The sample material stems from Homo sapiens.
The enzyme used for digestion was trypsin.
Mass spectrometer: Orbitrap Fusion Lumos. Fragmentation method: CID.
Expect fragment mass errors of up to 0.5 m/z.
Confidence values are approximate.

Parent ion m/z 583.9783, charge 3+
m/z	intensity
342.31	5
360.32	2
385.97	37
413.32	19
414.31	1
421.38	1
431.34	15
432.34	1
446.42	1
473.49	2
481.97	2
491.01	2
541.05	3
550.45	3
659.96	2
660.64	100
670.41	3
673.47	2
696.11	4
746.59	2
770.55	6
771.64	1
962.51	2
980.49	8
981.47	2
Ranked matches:
* [+42.0106]-SETAPAAPAAAPPAEK[+229.1629] (prob. 0.90)
Modifications: acetylation on the N-terminus and a TMT 6/10/11-plex tag on K16; Chemical formula: C74[13C]4H125N18[15N]O26; Calculated monoisotopic mass: 1748.9148 Da; Error: -1.0 ppm; Intensity explained: 95%; Cleavages seen: 6 of 15; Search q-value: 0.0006; Protein: Histone H1.2 (H1-2, P16403); Position in protein: 2-17; Protein's organism: Homo sapiens; Precursor neutral mass: 1748.913 Da
Explained peaks:
ion	m/z
b_3-H2O	342.31
y_5(2+)	385.97
b_4-H2O	413.32
b_4-H2O 13C	414.31
b_4	431.34
b_4 13C	432.34
b_11-H2O(2+)	481.97
y_9(2+)	541.05
y_12(2+)	660.64
b_7	670.41
y_4	673.47
y_13(2+)	696.11
y_14(2+)	746.59
y_5	770.55
y_5 13C	771.64
b_11-H2O	962.51
b_11	980.49
b_11 13C	981.47